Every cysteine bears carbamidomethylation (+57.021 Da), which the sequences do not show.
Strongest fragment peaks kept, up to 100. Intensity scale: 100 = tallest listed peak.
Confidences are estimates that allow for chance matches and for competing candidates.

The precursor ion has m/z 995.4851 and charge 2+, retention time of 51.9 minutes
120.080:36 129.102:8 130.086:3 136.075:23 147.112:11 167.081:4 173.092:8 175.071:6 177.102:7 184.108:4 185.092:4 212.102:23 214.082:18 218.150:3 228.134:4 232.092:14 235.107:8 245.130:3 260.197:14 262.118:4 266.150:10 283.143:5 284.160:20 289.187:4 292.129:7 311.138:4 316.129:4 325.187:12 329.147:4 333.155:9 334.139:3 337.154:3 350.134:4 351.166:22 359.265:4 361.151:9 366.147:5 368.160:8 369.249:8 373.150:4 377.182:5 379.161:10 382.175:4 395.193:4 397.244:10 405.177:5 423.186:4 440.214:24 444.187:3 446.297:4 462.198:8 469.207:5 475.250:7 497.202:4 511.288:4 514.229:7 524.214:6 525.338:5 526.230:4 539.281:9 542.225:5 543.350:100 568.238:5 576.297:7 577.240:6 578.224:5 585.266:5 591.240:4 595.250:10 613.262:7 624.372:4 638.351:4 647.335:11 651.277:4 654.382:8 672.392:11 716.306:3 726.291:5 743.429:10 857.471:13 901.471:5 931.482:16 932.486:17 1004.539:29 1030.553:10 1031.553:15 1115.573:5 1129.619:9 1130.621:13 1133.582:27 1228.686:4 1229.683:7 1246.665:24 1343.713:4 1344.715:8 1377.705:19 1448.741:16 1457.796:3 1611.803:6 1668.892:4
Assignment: SSGFYAMLEFNAEPSVIK
How sure: firm
Mods: none; Calculated monoisotopic mass: 1988.9554 Da; Share of listed intensity explained: 64%; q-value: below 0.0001; Protein: Small ribosomal subunit protein bS6 (rpsF, A0A0H5BL28); Residues: 56-73; Residues the ladder does not order: none
Annotation: 120.080 = imm F | 129.102 = y1-H2O | 130.086 = y1-NH3 | 136.075 = imm Y | 147.112 = y1 | 167.081 = internal-PS-H2O | 175.071 = b2 | 185.092 = internal-PS | 214.082 = b3-H2O | 232.092 = b3 | 235.107 = internal-YA | 245.130 = internal-ML | 260.197 = y2 | 262.118 = internal-FN | 266.150 = internal-PSV-H2O | 283.143 = internal-FY-CO | 284.160 = internal-PSV | 292.129 = internal-SGF | 311.138 = internal-FY | 333.155 = internal-FNA | 351.166 = a4 | 359.265 = y3 | 361.151 = b4-H2O | 366.147 = internal-YAM | 368.160 = internal-GFY | 379.161 = b4 | 382.175 = internal-FYA | 397.244 = internal-PSVI | 446.297 = y4 | 462.198 = internal-EFNA | 514.229 = a5 | 524.214 = b5-H2O | 525.338 = y5-H2O | 542.225 = b5 | 543.350 = y5 | 585.266 = a6 | 595.250 = b6-H2O | 613.262 = b6 | 654.382 = y6-H2O | 672.392 = y6 | 726.291 = b7-H2O | 743.429 = y7 | 857.471 = y8 | 1004.539 = y9 | 1115.573 = y10-H2O | 1133.582 = y10 | 1246.665 = y11 | 1377.705 = y12 | 1448.741 = y13 | 1611.803 = y14
Probable co-eluting peptide: TAFPNLDVVVGNIATGEAAK (2+), giving 173.092 = b2 | 218.150 = y2 | 289.187 = y3 | 475.250 = y5 | 576.297 = y6 | 647.335 = y7 | 931.482 = y10 | 1030.553 = y11 | 1129.619 = y12 | 1228.686 = y13 | 1343.713 = y14

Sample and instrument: The material is from Prevotella intermedia ATCC 25611 = DSM 20706. Sample details: strain: ATCC 25611; medium: brain-heart infusion and tryptic soy broth with hemin, vitamin K and cysteine; time: 24 h growth. Digest: trypsin. The measurements were made on Orbitrap Fusion Lumos.